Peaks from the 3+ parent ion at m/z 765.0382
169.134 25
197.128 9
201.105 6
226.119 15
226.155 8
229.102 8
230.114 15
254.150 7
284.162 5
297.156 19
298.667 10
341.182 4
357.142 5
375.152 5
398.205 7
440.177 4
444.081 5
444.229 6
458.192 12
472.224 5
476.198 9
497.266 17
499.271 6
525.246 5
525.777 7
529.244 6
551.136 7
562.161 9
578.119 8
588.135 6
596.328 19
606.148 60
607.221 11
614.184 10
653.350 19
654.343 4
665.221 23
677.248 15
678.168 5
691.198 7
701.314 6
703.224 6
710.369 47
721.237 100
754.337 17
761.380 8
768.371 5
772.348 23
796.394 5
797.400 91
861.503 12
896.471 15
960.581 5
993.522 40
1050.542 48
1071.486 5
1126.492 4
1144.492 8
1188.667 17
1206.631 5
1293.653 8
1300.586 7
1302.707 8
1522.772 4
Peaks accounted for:
* 499.27 = y(5)+
* 596.33 = y(6)+
* 298.67 = y(6)++
* 653.35 = y(7)+
* 710.37 = y(8)+
* 797.40 = y(9)+
* 896.47 = y(10)+
* 993.52 = y(11)+
* 497.27 = y(11)++
* 1050.54 = y(12)+
* 525.78 = y(12)++
* 1206.63 = y(14)+
* 1293.65 = y(15)+
* 761.38 = y(17)++
* 375.15 = b(4)+
* 476.20 = b(5)+
* 701.31 = b(7)+
* 772.35 = b(8)+
* 1144.49 = b(12)+
* 1300.59 = b(14)+
* 357.14 = b(4)-H2O+
* 458.19 = b(5)-H2O+
* 754.34 = b(8)-H2O+
* 1126.49 = b(12)-H2O+
* 169.13 = internal-PV-CO
* 197.13 = internal-PV
* 201.11 = internal-PM-CO
* 226.12 = internal-PQ
* 229.10 = internal-PM
* 254.15 = internal-VGP
* 284.16 = internal-PVS
* 297.16 = internal-PQA
* 341.18 = internal-GPVS
* 398.21 = internal-TPQA
* 472.22 = internal-PMSGV
* 525.25 = internal-PQAPM
* 529.24 = internal-PMSGVG
Sequence: TGSETPQAPMSGVGPVSGGPGGFGR[+6.0201]
Confidence: 0.99
Also possible: nothing close
Molecular formula: C90[13C]6H151N29O34S | Mass error: +1.2 ppm | Matched intensity: 60% | Bond coverage: 15 of 24 | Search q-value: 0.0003 | Source protein: Paraspeckle component 1 (PSPC1, Q8WXF1) | Position in protein: 483-507 | Order not shown by the fragments: T1-E4, P6-Q7, P9-M10, G21-R25

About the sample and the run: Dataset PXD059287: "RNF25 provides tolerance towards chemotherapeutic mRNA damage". Species: Homo sapiens. The sample: strain: HAP1; material: cells; dose: 5 µM; time: 4 hours; extract: diGly (ubiquitin remnant) peptide enrichment. Proteolysis was carried out with trypsin. MS/MS on Q Exactive Plus, fragmentation by HCD.